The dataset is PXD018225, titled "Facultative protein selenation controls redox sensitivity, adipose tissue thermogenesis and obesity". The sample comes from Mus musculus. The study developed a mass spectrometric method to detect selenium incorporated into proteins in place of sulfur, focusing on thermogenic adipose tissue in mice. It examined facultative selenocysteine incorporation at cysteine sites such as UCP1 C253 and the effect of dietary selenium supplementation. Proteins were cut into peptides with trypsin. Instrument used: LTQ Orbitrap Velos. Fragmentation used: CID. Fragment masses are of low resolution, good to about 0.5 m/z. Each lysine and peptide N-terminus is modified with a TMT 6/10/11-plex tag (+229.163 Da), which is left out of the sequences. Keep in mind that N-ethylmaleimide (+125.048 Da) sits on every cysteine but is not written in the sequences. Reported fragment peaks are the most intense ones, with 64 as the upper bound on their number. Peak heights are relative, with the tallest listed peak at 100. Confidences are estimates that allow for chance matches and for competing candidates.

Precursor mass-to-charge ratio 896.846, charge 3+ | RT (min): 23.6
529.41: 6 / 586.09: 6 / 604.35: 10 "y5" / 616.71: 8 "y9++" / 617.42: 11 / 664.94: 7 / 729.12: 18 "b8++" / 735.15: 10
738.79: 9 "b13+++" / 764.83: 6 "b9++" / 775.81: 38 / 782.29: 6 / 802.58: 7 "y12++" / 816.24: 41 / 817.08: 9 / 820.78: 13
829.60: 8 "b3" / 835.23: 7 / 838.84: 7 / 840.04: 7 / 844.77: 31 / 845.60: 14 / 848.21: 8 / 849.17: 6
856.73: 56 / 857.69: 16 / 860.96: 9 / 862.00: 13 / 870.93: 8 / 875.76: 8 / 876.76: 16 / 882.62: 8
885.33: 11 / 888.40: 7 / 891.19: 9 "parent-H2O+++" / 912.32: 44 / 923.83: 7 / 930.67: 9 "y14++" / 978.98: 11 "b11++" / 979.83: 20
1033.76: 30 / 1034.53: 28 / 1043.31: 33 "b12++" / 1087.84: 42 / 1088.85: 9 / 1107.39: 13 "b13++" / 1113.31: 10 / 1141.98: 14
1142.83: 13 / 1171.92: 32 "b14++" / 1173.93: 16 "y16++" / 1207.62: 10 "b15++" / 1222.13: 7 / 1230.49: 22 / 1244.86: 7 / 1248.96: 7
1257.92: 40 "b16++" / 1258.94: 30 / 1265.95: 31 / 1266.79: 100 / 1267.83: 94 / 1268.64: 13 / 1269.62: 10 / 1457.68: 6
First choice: LKEQQLEEAAKEQEATR
Match confidence: 99%
Modified residues: only the fixed ones | Matched intensity: 21% | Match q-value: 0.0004 | Measured neutral mass: 2687.516 Da